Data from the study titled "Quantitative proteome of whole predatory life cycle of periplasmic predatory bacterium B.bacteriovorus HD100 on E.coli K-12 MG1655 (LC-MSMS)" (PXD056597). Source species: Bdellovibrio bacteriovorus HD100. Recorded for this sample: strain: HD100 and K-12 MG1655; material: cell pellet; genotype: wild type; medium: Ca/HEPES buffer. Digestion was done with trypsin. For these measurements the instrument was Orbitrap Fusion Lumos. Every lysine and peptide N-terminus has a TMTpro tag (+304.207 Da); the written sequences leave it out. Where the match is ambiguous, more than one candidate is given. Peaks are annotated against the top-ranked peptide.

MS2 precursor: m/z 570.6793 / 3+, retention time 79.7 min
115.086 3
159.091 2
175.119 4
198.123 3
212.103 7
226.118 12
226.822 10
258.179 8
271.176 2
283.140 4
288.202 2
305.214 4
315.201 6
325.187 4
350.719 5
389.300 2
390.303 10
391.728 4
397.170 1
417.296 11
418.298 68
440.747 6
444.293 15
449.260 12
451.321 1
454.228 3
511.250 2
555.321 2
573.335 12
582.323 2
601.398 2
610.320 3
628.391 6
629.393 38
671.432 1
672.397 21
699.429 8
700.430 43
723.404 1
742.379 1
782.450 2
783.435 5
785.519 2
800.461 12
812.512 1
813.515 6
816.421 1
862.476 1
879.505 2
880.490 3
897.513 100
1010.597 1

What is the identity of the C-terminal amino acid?
Residue: arginine (R).

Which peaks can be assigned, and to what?
y_1 (175.119); internal-PQ-CO (198.123); internal-PN (212.103); internal-PQ (226.118); y_2-NH3 (271.176); internal-PNA (283.140); y_2 (288.202); intact tag (305.214); internal-PQV (325.187); a_1 (390.303); y_7-H2O(2+) (391.728); b_1 (418.298); y_8-NH3(2+) (440.747); y_4 (444.293); y_8(2+) (449.260); internal-PQVE (454.228); internal-PQVEG (511.250); y_5-H2O (555.321); y_5 (573.335); a_3 (601.398); internal-PQVEGV (610.320); b_3 (629.393); y_6 (672.397); b_4 (700.430); y_7-H2O (782.450); y_7-NH3 (783.435); a_5 (785.519); y_7 (800.461); b_5 (813.515); y_8-H2O (879.505); y_8-NH3 (880.490); y_8 (897.513); y_9 (1010.597)

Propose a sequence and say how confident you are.
IPNALPQVEGVIR (prob. 99%)

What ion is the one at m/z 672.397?
mz=672.397; ion=y_6; description=the last 6 residues (VEGVIR), charge 1+